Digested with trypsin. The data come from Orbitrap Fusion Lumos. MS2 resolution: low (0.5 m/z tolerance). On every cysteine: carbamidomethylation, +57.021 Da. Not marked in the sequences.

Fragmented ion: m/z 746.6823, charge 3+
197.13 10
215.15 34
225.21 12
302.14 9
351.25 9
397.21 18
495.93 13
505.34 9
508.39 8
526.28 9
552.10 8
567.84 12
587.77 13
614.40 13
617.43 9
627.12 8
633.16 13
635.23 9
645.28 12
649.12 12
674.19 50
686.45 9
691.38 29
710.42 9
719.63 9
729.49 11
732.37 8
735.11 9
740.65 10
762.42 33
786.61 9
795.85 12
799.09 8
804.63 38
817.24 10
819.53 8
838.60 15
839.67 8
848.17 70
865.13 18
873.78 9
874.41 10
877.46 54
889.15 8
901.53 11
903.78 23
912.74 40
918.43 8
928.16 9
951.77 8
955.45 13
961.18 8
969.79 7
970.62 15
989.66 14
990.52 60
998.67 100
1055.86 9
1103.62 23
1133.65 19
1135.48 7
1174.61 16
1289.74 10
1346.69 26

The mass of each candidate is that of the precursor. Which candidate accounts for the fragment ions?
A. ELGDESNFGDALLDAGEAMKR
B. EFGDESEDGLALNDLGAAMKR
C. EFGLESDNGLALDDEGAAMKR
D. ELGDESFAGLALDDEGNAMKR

Option A. Per candidate, the matched b and y ions number 20 for A, 2 for B, 9 for C and 6 for D.

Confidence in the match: confident
Peak labels:
505.34 y4
691.38 y6
762.42 y7
877.46 y8
990.52 y9
495.93 y9^2
1103.62 y10
1174.61 y11
587.77 y11^2
1289.74 y12
645.28 y12^2
1346.69 y13
674.19 y13^2
804.63 y15^2
848.17 y16^2
912.74 y17^2
969.79 y18^2
998.67 y19^2
1135.48 b11
989.66 y19-18^2
225.21 b2-18
397.21 b4-18
526.28 b5-18
874.41 b8-18
215.15 a2
740.65 precursor-18^3